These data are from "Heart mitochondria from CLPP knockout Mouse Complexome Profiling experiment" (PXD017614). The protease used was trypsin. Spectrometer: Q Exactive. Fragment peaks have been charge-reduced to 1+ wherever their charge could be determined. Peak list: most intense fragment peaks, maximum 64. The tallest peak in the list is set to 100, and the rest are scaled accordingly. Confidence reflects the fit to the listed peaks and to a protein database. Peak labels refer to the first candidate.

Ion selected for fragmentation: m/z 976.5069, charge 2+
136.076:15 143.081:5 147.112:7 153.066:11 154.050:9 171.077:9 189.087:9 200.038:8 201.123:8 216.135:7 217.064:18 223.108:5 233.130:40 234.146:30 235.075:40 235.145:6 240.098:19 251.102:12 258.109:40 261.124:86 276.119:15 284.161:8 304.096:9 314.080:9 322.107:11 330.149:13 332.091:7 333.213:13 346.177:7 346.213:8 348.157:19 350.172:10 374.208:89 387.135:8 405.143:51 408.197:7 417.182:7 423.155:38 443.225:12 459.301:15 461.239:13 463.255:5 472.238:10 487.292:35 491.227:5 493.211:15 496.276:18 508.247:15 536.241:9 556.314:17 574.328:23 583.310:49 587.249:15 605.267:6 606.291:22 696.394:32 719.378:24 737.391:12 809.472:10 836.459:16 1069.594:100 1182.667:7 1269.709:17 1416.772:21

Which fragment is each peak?
| m/z | ion |
|---|---|
| 136.076 | Y immonium |
| 147.112 | y1 |
| 171.077 | b2-H2O |
| 189.087 | b2 |
| 201.123 | internal SI |
| 216.135 | y2-H2O |
| 217.064 | internal SM[Oxidation]-H2O |
| 223.108 | internal SY-CO |
| 233.130 | internal PY-CO |
| 234.146 | y2 |
| 235.075 | internal SM[Oxidation] |
| 251.102 | internal SY |
| 258.109 | b3-H2O |
| 261.124 | internal PY |
| 276.119 | b3 |
| 304.096 | internal SSM[Oxidation]-H2O |
| 322.107 | internal SSM[Oxidation] |
| 330.149 | internal SM[Oxidation]I-H2O |
| 333.213 | y3 |
| 348.157 | internal SM[Oxidation]I |
| 350.172 | internal SYV |
| 374.208 | internal IPY |
| 405.143 | b4-H2O |
| 408.197 | internal M[Oxidation]IF |
| 423.155 | b4 |
| 461.239 | internal SIPY |
| 463.255 | internal ISYV |
| 472.238 | b5-CH4SO |
| 487.292 | internal IPYI |
| 496.276 | y4 |
| 508.247 | a5 |
| 536.241 | b5 |
| 574.328 | internal PYIIS |
| 583.310 | y5 |
| 696.394 | y6 |
| 737.391 | internal PYIISY |
| 809.472 | y7 |
| 1069.594 | y9 |
| 1182.667 | y10 |
| 1269.709 | y11 |
| 1416.772 | y12 |

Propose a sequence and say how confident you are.
TSSM[Oxidation]IFSIPYIISYVSK (almost certain)

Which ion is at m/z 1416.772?
The signal at m/z 1416.772 is annotated y12: the last 12 residues (FSIPYIISYVSK), charge 1+.

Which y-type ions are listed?
y1, y2, y3, y4, y5, y6, y7, y9, y10, y11 and y12.

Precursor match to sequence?
The calculated m/z equals 976.5079; accordingly, the error equals -1.0 ppm.